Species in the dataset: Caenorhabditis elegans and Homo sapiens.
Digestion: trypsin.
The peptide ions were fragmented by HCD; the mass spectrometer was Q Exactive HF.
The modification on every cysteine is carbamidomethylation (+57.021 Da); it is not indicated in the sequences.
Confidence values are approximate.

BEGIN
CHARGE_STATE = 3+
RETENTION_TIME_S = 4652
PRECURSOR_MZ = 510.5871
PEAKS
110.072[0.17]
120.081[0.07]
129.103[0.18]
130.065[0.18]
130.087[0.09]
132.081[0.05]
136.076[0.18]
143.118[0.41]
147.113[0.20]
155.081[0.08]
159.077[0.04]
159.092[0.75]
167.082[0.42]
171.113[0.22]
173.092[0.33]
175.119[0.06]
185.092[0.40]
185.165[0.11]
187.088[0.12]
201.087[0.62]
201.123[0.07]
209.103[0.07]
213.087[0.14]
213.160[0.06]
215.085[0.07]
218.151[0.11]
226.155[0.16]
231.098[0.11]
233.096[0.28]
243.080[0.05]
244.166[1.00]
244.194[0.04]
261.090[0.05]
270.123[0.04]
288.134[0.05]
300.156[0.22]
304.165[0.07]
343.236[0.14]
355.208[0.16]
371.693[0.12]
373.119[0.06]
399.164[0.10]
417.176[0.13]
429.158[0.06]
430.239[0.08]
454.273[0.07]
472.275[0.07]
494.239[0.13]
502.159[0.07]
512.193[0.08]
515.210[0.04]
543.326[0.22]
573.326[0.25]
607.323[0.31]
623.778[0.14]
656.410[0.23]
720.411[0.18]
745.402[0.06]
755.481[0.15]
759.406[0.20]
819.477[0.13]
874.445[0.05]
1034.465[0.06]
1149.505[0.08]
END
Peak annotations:
imm(H)	110.07
y1-18	129.10
y1-17	130.09
imm(Y)	136.08
a2	143.12
y1	147.11
b2	171.11
y2-17	201.12
y2	218.15
y3	355.21
y4	454.27
y10^2	623.78
y6	745.40
y7	874.45
y8	1034.47
y9	1149.51
Peptide call: GLLPDCEYQVHAK (99%)
Formula: C67H104N18O21S
Monoisotopic mass: 1528.7344 Da
Error: +3.3 ppm
Matched intensity: 21%
Cleavages seen: 10 of 12
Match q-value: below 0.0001
Protein: Nicotinic receptor-associated protein 4 (nra-4, H2KYE0)
Residues: 924-936
Probably mixed in: AEVIIM(+15.99)ATR/2 at m/z 510.28, with y1 175.12, b2 201.09, b3 300.16, y4 494.24, y5 607.32, y6 720.41, y7 819.48